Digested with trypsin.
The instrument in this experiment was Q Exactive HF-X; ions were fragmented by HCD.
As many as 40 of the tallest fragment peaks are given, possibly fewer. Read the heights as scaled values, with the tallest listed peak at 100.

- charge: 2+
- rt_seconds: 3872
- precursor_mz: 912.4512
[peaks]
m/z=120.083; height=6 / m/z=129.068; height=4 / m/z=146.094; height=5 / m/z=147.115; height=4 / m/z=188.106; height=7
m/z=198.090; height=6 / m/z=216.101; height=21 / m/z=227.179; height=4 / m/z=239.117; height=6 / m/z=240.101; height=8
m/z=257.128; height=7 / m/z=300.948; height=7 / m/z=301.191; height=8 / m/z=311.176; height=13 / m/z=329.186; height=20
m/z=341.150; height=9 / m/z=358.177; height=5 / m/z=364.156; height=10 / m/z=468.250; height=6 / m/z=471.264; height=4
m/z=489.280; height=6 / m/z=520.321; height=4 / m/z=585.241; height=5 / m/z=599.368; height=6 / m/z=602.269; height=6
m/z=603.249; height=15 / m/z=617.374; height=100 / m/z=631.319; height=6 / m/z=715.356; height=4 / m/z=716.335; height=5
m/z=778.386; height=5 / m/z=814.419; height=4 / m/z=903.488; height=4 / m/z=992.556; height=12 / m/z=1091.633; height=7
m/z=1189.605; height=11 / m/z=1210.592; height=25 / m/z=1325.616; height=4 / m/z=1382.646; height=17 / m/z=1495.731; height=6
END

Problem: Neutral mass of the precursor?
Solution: 1822.888 Da. Working: subtract the proton mass 1.00728 from the m/z, then multiply by 2.

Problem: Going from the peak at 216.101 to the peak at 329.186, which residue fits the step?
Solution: The spacing of 113.085 matches leucine or isoleucine (L/I), whose residue mass is 113.084.

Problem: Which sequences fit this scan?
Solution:
1. NTLLGDPTSFFYSFSK, probability 0.90

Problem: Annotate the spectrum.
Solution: y10 at 1210.592, b2 at 216.101, b3 at 329.186, y12 at 1382.646, b3-H2O at 311.176, a3 at 301.191, a2 at 188.106, y13 at 1495.731, b2-H2O at 198.090, y4 at 468.250, imm(F) at 120.083, y5 at 631.319, y6 at 778.386, y1 at 147.115, y11 at 1325.616
Likely co-fragmented peptide: QQTFDLVFLDPPYLK (2+), giving b2 at 257.128, b3 at 358.177, y4 at 520.321, y5 at 617.374, y8 at 992.556, y9 at 1091.633